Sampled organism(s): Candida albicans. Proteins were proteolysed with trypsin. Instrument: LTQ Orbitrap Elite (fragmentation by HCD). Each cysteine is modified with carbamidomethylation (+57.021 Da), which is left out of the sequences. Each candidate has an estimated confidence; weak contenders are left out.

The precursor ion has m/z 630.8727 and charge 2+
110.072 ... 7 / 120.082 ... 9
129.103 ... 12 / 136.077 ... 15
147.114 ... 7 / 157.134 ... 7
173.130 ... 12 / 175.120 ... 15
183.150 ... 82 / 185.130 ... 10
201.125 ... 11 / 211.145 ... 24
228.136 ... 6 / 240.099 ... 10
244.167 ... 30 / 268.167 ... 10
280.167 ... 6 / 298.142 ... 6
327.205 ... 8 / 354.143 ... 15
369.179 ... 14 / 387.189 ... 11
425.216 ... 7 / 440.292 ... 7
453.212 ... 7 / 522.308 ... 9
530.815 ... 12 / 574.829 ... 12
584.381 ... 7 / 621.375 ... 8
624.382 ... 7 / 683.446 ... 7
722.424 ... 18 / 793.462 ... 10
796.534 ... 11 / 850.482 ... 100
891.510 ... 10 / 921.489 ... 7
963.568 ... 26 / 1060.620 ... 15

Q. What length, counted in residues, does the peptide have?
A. The peptide has 12 residues.

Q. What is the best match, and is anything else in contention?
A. LSPIGATVYLAR
Estimated probability: 0.99

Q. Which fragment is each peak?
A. immonium Y (136.077), internal LA-CO (157.134), a2 (173.130), y1 (175.120), internal PI-CO (183.150), internal LA (185.130), b2 (201.125), internal PI (211.145), internal PIG (268.167), b3-H2O (280.167), y4 (522.308), y10^2+ (530.815), y5 (621.375), y6 (722.424), y7 (793.462), y8 (850.482), y9 (963.568), y10 (1060.620)

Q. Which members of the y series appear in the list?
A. y1, y4, y5, y6, y7, y8, y9 and y10.